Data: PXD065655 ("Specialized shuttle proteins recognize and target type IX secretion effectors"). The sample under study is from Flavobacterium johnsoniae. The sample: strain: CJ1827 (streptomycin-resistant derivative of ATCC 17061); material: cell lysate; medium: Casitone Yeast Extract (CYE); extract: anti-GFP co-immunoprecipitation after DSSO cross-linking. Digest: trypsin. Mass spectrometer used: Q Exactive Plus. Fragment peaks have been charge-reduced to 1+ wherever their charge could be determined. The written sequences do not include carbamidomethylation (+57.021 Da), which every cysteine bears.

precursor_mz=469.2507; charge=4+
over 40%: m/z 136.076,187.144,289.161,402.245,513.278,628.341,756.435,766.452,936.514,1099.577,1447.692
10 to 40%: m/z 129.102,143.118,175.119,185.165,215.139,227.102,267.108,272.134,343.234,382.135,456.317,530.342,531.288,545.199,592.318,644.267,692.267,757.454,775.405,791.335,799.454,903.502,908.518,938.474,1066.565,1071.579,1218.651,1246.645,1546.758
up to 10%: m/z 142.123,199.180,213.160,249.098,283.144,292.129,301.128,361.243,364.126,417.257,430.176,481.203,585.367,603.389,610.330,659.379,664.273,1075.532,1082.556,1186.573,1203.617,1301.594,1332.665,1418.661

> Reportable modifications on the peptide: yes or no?
Nope.

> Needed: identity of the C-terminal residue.
Residue: arginine (R).

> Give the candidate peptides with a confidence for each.
KTIIVDEHYFPEINR
Match probability: 0.99

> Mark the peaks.
136.076 is Y immonium; 175.119 is y1; 185.165 is int. IV-CO; 187.144 is int. TI-CO; 213.160 is int. IV; 215.139 is int. TI; 227.102 is int. PE; 249.098 is int. EH-H2O; 267.108 is int. EH; 272.134 is y2-NH3; 289.161 is y2; 301.128 is int. HY; 343.234 is b3; 364.126 is int. DEH-H2O; 382.135 is int. DEH; 402.245 is y3; 456.317 is b4; 481.203 is int. VDEH; 513.278 is y4-H2O; 531.288 is y4; 545.199 is int. DEHY; 610.330 is y5-H2O; 628.341 is y5; 775.405 is y6; 799.454 is b7; 908.518 is a8; 936.514 is b8; 938.474 is y7; 1071.579 is a9; 1075.532 is y8; 1082.556 is b9-NH3; 1099.577 is b9; 1186.573 is y9-H2O; 1218.651 is a10; 1246.645 is b10; 1301.594 is y10-H2O; 1418.661 is y11

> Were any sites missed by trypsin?
Yes; the enzyme missed 1, after K1.

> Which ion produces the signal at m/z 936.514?
m/z 936.514 is labelled b8, which refers to the first 8 residues (KTIIVDEH), charge 1+.

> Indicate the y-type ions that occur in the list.
y1, y2, y3, y4, y5, y6, y7, y8 and y11.

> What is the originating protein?
Gliding motility-associated C-terminal domain-containing protein (SAMN05444388_101192, A0A1M5G014), residues 241 to 255.